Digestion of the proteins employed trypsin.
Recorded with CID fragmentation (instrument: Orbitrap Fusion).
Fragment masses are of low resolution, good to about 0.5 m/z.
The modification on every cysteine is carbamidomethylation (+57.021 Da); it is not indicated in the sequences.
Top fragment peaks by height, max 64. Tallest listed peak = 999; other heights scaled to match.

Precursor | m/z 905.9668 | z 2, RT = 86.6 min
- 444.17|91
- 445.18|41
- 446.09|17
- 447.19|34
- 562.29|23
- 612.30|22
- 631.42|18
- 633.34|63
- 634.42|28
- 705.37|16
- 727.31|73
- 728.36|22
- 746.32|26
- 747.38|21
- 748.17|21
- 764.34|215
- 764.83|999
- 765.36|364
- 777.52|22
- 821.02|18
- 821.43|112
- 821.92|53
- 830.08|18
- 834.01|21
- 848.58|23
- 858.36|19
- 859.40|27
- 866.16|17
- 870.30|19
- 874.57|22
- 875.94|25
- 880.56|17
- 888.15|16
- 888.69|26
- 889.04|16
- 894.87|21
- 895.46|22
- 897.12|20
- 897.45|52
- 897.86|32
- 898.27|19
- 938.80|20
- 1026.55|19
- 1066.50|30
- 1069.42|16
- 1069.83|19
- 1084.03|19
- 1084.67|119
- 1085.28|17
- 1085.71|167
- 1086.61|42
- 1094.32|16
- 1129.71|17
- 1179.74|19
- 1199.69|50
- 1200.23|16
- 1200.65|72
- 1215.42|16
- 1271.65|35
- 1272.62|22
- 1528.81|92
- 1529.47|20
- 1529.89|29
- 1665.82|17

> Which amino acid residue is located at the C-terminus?
Lysine, written K.

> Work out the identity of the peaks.
447.19 y5, 562.29 y6, 612.30 b6, 633.34 y7, 634.42 y7 isotope, 727.31 b7, 746.32 y8, 764.83 y15++, 859.40 y9, 897.12 precursor-H2O++, 1066.50 y11-H2O, 1084.67 y11, 1199.69 y12

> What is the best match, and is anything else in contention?
VALPCADPQLIADSAAAK (99%)